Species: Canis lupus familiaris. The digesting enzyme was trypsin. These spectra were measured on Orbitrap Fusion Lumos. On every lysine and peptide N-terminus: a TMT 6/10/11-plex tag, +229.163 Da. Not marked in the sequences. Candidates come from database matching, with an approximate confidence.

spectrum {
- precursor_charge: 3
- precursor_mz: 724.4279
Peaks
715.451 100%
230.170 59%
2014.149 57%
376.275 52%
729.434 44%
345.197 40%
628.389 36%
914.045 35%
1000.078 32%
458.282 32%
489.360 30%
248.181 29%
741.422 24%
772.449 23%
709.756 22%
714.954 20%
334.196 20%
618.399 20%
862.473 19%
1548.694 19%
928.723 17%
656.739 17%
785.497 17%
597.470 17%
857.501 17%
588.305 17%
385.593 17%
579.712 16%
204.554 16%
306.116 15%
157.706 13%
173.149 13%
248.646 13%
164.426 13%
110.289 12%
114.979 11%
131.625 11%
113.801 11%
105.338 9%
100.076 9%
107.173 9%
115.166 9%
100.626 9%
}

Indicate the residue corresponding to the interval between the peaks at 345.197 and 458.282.
Observed difference: 113.085. Matching residue: leucine or isoleucine (L/I). Residue mass: 113.084.

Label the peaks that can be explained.
376.275 y1 +K, 489.360 y2 +L, 618.399 y3 +E, 862.473 y5 +DE, 772.449 y11 2+, 857.501 y13 2+ +GI, 914.045 y14 2+ +L, 345.197 b1 +D, 458.282 b2 +L, 628.389 b4 +GI, 729.434 b5 +T, 230.170 intact tag

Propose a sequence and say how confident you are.
DLGITPTIIRDEELK
Estimated confidence: very high
Competing matches: none in contention